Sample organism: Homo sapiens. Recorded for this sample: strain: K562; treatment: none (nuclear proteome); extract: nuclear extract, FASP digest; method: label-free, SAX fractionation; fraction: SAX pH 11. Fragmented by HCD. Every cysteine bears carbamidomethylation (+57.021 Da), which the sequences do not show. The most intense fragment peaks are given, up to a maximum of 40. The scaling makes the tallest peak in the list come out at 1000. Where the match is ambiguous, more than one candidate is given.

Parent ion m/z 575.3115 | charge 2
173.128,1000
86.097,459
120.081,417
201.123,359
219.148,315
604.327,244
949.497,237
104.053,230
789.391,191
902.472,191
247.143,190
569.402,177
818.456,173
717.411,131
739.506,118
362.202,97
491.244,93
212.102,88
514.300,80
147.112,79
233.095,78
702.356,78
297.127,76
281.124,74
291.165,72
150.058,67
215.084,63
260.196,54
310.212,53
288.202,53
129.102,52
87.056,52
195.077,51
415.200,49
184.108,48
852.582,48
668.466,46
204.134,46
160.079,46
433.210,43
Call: SIMTILEASGK [confident, 99%]
Mods: none | Chemical formula: C49H88N12O17S | Calculated mass: 1148.6111 Da | Matched intensity: 58% | Cleavages seen: 9 of 10 | From protein: Symplekin (SYMPK, Q92797) | Location: 1093-1103 | Observed mass: 1148.608 Da | Residues the ladder does not order: S1-I2
Peak labels:
173.128,1000 "a2"
86.097,459 "Imm-L/I"
120.081,417 "?"
201.123,359 "b2"
219.148,315 "?"
604.327,244 "y6"
949.497,237 "y9"
104.053,230 "Imm-M"
789.391,191 "?"
902.472,191 "?"
247.143,190 "?"
569.402,177 "?"
818.456,173 "y8"
717.411,131 "y7"
739.506,118 "?"
362.202,97 "y4"
491.244,93 "y5"
212.102,88 "?"
514.300,80 "?"
147.112,79 "y1"
233.095,78 "internal MT"
702.356,78 "?"
297.127,76 "?"
281.124,74 "?"
291.165,72 "y3"
150.058,67 "?"
215.084,63 "internal MT-H2O"
260.196,54 "?"
310.212,53 "?"
288.202,53 "?"
129.102,52 "y1-H2O"
87.056,52 "?"
195.077,51 "?"
415.200,49 "b4-H2O"
184.108,48 "?"
852.582,48 "?"
668.466,46 "?"
204.134,46 "y2"
160.079,46 "?"
433.210,43 "b4"